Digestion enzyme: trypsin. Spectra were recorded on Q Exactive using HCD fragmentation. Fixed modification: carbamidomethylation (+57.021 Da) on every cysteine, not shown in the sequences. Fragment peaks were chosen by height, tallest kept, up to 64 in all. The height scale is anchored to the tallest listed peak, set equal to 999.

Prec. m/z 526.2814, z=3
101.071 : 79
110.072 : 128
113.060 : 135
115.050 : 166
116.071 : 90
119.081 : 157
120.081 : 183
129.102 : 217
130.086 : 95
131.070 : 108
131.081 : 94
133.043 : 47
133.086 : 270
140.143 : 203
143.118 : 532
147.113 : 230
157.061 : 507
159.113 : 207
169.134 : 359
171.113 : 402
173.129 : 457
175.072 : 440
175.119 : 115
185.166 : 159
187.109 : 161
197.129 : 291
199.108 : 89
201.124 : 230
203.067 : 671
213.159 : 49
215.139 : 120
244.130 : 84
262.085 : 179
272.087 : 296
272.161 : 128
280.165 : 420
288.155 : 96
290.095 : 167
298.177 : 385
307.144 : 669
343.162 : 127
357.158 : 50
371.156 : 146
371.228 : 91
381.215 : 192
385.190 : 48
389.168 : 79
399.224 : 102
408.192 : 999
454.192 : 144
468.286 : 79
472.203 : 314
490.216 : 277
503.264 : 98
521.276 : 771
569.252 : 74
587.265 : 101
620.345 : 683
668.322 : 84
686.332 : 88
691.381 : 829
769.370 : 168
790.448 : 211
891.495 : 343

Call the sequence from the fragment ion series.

The precursor ion (m/z 526.2814, charge 3+) has a neutral mass of 1575.822 Da.

Reading from the C-terminal end, the y series starts at water plus a proton (19.018):
y1 147.113: +128.095 = K
y2 307.144: +160.031 = C(+57.02)
y3 408.192: +101.048 = T
y4 521.276: +113.084 = L/I
y5 620.345: +99.069 = V
y6 691.381: +71.036 = A
y7 790.448: +99.067 = V
y8 891.495: +101.047 = T
Delta mass, final y ion to intact peptide (MH+): 685.33 = an unresolved gap

Series: b; read from: N-terminus; start: a proton (1.007):
b2 203.067: +202.060 = a mass that would fit A + M, or D + S
b3 290.095: +87.028 = S
b4 389.168: +99.073 = V
b5 490.216: +101.048 = T
b6 587.265: +97.049 = P
b7 686.332: +99.067 = V

Putting the steps together: <gap 202.060>SVTPVTVAVLTCK. This is not a full sequence. L stands for leucine or isoleucine, which have the same mass.

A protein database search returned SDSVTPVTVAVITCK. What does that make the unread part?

The gap of 202.060 is SD, calculated 202.059.
Its calculated mass is 1575.818 Da, and the precursor gives 1575.822.

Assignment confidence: firm, 99%
Interpreted peaks:
147.113: y1
307.144: y2
408.192: y3
521.276: y4
620.345: y5
691.381: y6
790.448: y7
891.495: y8
203.067: b2
290.095: b3
389.168: b4
490.216: b5
587.265: b6
686.332: b7
129.102: y1-18
130.086: y1-17
503.264: y4-18
272.087: b3-18
371.156: b4-18
472.203: b5-18
569.252: b6-18
668.322: b7-18
769.370: b8-18
175.072: a2
143.118: int VA-28
159.113: int SV-28
169.134: int PV-28
171.113: int VA
173.129: int VT-28
185.166: int VI-28
187.109: int SV
197.129: int PV
199.108: int TP
201.124: int VT
213.159: int VI
215.139: int IT
262.085: int TC
272.161: int TVA
280.165: int VTP-18
288.155: int SVT
298.177: int VTP
371.228: int VTVA
399.224: int TPVT
468.286: int PVTVA
133.043: imm. C(cam)